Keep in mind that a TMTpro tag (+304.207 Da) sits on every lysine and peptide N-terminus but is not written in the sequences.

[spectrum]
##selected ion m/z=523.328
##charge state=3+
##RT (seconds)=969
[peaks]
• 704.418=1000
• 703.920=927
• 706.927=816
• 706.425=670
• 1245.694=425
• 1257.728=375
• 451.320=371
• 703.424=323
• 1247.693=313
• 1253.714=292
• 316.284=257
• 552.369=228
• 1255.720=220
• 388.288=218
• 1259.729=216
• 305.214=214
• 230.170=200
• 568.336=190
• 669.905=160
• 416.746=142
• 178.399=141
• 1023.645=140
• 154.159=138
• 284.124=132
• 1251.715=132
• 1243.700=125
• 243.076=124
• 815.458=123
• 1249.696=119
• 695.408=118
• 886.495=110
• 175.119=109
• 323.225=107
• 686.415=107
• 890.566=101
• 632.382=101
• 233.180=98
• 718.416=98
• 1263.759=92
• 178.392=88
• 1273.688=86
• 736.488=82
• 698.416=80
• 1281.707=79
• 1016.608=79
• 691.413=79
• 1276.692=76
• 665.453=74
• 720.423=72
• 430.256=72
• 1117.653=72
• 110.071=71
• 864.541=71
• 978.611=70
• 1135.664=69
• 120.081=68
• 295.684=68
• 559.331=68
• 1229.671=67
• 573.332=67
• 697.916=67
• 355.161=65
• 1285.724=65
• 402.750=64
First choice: ERLEALTK, 90%
Elemental formula: C57[13C]14H124N14[15N]4O20
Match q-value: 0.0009
Species: Saccharomyces cerevisiae
Residues whose order the peaks leave open: E1-R2, L3-E4
Labelled peaks: 451.320 [y1] | 552.369 [y2] | 665.453 [y3] | 736.488 [y4] | 978.611 [y6] | 295.684 [b2(2+)] | 416.746 [b4(2+)] | 1016.608 [b6] | 1117.653 [b7] | 559.331 [b7(2+)] | 573.332 [b2-NH3] | 686.415 [b3-NH3] | 815.458 [b4-NH3] | 886.495 [b5-NH3] | 305.214 [intact tag]

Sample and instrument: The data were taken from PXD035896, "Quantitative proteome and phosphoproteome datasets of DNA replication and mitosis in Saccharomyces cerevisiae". Sample organism: Saccharomyces cerevisiae. enzyme=trypsin. Fragmented using HCD.